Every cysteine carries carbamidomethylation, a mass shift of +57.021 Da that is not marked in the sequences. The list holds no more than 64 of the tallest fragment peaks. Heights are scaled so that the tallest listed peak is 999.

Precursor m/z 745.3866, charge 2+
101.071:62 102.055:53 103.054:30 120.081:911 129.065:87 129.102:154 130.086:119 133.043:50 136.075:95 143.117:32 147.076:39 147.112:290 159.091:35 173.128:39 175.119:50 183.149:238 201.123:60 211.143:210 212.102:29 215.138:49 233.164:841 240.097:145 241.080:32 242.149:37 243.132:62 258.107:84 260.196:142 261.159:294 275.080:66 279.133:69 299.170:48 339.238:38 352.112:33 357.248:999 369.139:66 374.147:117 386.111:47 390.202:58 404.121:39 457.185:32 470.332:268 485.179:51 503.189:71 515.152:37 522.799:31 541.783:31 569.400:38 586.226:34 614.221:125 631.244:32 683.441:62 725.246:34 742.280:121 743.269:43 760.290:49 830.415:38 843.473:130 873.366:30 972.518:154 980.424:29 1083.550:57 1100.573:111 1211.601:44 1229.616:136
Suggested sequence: FLEQECNVLPLK
Conf.: confident
Elemental formula: C67H108N16O20S; Share of listed intensity explained: 81%; Cleavages seen: 10 of 11; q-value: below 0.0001; Order taken from the database: F1-L2
Peak identities: y3 = 357.248, immonium F = 120.081, a2 = 233.164, b2 = 261.159, y1 = 147.112, y4 = 470.332, int(LP-CO) = 183.149, int(LP) = 211.143, y8 = 972.518, y1-H2O = 129.102, int(EQ-H2O) = 240.097, y2 = 260.196, y10 = 1229.616, y7 = 843.473, y1-NH3 = 130.086, int(CNV) = 374.147, y9 = 1100.573, int(EQ) = 258.107, int(ECNV) = 503.189, int(CN) = 275.080, immonium Q = 101.071, y6 = 683.441, int(LE) = 243.132, b3 = 390.202, y9-NH3 = 1083.550, immonium E = 102.055, immonium C(cam) = 133.043, int(LE-CO) = 215.138, int(ECN-H2O) = 386.111, y10-H2O = 1211.601, int(ECN) = 404.121, y3-H2O = 339.238, y5 = 569.400, y9-H2O^2+ = 541.783

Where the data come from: Species in the dataset: Mycobacterium tuberculosis and Homo sapiens. Experimental condition: extract: FASP tryptic digest. The digesting enzyme was trypsin. These are HCD spectra acquired on Q Exactive.